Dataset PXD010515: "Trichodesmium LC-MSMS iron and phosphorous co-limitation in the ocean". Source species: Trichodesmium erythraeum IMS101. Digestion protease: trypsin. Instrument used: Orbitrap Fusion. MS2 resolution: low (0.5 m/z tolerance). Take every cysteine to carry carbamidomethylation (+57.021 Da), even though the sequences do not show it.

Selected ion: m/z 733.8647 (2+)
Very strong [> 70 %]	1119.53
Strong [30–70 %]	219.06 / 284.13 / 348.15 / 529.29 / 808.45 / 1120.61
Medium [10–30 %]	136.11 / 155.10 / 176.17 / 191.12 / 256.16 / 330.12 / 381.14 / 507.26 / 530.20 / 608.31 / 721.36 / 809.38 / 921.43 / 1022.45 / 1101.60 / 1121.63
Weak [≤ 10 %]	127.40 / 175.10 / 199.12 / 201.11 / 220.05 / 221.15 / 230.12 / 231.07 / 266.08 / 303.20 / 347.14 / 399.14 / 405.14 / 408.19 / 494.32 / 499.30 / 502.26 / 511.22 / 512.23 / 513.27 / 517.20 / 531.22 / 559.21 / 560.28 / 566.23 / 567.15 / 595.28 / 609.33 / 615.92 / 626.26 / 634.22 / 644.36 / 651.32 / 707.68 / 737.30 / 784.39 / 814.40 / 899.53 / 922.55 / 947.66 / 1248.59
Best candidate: M[Oxidation]AEPTLSITCSIK (confident)
Precursor mass error: -0.5 ppm
Matched intensity: 55%
Backbone bonds with an ion: 9 of 12
Protein match: Glutamine synthetase (Tery_3834, Q10XZ7)
Protein positions: 83-95
Neutral mass: 1465.715 Da
Order not fixed by the main ion series: M1-A2, S11-K13
Identified fragments: 347.14 y3+, 507.26 y4+, 608.31 y5+, 721.36 y6+, 808.45 y7+, 921.43 y8+, 1022.45 y9+, 512.23 y9++, 1119.53 y10+, 560.28 y10++, 1248.59 y11+, 219.06 b2+, 348.15 b3+, 1101.60 y10-H2O+, 615.92 y11-H2O++, 651.32 y12-H2O++, 201.11 b2-H2O+, 330.12 b3-H2O+, 191.12 a2+, 609.33 y5+ M+1, 809.38 y7+ M+1, 922.55 y8+ M+1, 1120.61 y10+ M+1